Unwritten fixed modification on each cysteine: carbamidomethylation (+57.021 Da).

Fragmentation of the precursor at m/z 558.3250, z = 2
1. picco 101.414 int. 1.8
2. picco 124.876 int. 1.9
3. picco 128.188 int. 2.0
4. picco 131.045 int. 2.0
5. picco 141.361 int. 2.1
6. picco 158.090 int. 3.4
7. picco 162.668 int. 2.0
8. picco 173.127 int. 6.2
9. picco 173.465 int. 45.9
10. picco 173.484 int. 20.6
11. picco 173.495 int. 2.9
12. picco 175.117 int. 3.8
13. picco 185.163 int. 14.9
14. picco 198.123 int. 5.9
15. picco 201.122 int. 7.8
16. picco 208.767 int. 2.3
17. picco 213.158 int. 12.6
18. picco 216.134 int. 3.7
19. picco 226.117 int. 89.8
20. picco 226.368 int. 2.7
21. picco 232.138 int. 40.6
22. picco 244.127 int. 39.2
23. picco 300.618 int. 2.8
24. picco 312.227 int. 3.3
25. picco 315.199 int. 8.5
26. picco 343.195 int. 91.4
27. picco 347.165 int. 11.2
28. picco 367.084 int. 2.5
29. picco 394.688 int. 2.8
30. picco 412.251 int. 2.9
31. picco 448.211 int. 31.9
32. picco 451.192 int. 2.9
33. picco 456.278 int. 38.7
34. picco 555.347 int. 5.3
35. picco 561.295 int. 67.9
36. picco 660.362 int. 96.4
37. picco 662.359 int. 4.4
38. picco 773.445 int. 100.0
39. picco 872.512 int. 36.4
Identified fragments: 131.05 is b1, 158.09 is y1-NH3, 175.12 is y1, 185.16 is internal IV-CO, 213.16 is internal IV, 216.13 is a2, 226.12 is b2-H2O, 232.14 is y2, 244.13 is b2, 312.23 is internal VLV, 315.20 is a3, 343.20 is b3, 347.17 is y3, 448.21 is y4, 456.28 is b4, 555.35 is b5, 561.30 is y5, 660.36 is y6, 773.45 is y7, 872.51 is y8
Assignment: (carb)-SIVLVLTDGR
Confidence: good
Other contenders: none
Mods: carbamylation on the N-terminus | Calculated monoisotopic mass: 1114.6346 Da | Error: +0.7 ppm | Matched intensity: 85% | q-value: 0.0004 | Organism: Labeo rohita | Order taken from the database: none

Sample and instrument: Derived from Labeo rohita. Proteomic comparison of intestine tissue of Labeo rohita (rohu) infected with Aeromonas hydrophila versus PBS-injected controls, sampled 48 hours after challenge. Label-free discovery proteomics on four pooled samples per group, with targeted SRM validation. Conditions of this sample: material: intestine tissue; treatment: vehicle (PBS injection); time: 48 hours post infection. Proteins were cut into peptides with trypsin. Setup: Orbitrap Fusion, HCD.